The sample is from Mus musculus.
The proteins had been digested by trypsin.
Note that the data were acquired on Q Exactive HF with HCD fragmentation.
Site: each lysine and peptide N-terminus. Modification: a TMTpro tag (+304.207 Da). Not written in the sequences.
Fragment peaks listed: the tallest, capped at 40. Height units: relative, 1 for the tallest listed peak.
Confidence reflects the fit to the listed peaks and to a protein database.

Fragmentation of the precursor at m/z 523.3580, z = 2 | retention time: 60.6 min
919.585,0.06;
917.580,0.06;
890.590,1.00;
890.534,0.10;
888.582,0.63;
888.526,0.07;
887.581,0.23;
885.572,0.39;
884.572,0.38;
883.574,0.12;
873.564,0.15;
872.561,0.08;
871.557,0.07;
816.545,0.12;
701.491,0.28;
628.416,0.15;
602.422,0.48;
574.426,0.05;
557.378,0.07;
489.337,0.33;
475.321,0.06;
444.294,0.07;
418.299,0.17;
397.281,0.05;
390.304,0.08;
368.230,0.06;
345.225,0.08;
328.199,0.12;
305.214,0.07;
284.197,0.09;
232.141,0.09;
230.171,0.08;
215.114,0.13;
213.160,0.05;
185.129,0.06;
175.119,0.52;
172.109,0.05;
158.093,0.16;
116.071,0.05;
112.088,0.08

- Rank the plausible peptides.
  {"IAIVLGR": "confident"}

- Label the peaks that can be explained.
  175.119: y1, 232.141: y2, 345.225: y3, 444.294: y4, 557.378: y5, 628.416: y6, 418.299: b1, 489.337: b2, 602.422: b3, 701.491: b4, 158.093: y1-NH3, 215.114: y2-NH3, 328.199: y3-NH3, 390.304: a1, 574.426: a3, 185.129: internal-AI, 213.160: internal-IV, 284.197: internal-AIV, 397.281: internal-AIVL, 112.088: R-NH3 immonium, 305.214: cleaved tag